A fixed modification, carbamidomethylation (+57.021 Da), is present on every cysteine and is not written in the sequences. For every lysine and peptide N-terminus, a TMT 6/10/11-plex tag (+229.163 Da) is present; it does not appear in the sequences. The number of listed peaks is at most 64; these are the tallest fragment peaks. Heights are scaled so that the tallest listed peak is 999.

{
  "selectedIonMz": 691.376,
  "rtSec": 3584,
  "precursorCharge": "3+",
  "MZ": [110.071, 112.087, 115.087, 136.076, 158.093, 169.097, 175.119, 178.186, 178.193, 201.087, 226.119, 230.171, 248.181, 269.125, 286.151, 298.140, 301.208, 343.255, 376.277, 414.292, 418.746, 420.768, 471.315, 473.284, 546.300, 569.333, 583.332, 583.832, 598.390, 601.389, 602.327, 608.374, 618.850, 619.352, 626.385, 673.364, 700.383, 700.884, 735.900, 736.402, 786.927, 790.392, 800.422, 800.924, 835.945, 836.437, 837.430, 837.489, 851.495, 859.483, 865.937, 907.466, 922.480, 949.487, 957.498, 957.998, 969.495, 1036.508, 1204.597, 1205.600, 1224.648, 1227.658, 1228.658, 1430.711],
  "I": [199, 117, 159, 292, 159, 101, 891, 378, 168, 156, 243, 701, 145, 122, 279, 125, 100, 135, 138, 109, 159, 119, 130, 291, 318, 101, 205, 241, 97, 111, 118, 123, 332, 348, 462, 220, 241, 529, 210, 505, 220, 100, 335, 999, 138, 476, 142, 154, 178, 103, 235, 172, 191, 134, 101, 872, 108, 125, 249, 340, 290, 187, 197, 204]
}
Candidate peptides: {"LGSRPQPAEAYAEAVQR": "99%"}
Theoretical neutral mass: 2071.1013 Da; Protein: E3 ubiquitin-protein ligase HECTD3 (HECTD3, Q5T447); Measured neutral mass: 2071.106 Da; Order not shown by the fragments: G2-Q6, P7-A8, V15-Q16
Fragment ions:
y1: 175.119
y4: 473.284
y5: 602.327
y6: 673.364
y8: 907.466
y9: 1036.508
y11: 1204.597
b1: 343.255
b9 2+: 583.332
b10 2+: 618.850
b11 2+: 700.383
b12 2+: 735.900
b13 2+: 800.422
b14 2+: 835.945
y1-NH3: 158.093
y2-NH3: 286.151
b4-NH3: 626.385
b6-NH3: 851.495
PAE internal: 298.140
immonium R-NH3: 112.087
immonium Y: 136.076
tag ion: 230.171
b9 2+ iso1: 583.832
b10 2+ iso1: 619.352
y11 iso1: 1205.600

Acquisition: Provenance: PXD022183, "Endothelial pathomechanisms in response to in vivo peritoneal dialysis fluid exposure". The sample originates from Homo sapiens. The enzyme used for digestion was trypsin. Measured on Q Exactive (HCD).